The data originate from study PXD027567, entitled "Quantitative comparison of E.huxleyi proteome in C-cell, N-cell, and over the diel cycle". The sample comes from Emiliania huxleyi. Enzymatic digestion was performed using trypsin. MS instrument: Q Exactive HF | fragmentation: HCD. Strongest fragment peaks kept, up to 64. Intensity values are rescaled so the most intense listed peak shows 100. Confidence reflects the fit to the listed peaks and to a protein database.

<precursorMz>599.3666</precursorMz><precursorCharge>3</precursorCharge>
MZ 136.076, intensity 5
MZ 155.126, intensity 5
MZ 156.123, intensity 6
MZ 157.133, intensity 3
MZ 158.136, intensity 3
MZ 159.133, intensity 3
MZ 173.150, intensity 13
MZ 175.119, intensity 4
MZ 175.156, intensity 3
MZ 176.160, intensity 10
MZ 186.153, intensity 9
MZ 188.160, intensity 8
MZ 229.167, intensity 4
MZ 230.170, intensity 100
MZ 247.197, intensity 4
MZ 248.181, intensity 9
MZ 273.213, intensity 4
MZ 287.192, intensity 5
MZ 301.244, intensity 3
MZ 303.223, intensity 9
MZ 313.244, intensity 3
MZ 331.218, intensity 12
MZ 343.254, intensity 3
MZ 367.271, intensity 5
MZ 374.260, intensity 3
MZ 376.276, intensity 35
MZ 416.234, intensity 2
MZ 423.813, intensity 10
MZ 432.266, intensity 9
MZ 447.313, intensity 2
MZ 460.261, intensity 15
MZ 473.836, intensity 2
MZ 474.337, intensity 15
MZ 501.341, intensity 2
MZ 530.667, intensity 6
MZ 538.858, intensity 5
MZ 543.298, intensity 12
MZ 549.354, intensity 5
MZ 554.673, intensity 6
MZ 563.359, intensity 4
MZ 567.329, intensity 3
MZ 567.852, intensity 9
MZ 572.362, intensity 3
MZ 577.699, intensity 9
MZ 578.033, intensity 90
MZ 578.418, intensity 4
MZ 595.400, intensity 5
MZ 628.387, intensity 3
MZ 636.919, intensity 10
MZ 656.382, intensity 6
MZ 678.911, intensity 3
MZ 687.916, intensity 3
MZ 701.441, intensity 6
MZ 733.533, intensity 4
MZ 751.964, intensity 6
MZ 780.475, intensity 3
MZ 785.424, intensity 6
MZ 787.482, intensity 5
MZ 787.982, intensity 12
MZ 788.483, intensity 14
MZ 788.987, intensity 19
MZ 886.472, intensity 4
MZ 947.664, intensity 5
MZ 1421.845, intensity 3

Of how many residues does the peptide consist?
9 residues in total.

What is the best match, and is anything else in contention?
  [TMT6plex]-TEM[Oxidation]LETLK[TMT6plex]K[TMT6plex], probability 0.99

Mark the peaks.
[(230.170, "tag ion"), (578.033, "parent-CH4SO 3+"), (376.276, "y1"), (474.337, "y4 2+"), (460.261, "b2"), (331.218, "b1"), (543.298, "b3-CH4SO"), (423.813, "y3 2+"), (303.223, "a1"), (432.266, "a2"), (785.424, "b5-CH4SO"), (701.441, "internal ETLK[TMT6plex]"), (656.382, "b4-CH4SO"), (595.400, "y6 2+"), (538.858, "y5 2+"), (367.271, "y2 2+"), (947.664, "y4"), (733.533, "y2"), (886.472, "b6-CH4SO")]

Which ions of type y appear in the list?
y1, y2, y3, y4, y5 and y6.

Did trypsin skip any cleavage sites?
Missed cleavages: 1; C-terminal to K8.

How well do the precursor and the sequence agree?
Compared with the calculated m/z (599.3651), the error amounts to +2.6 ppm.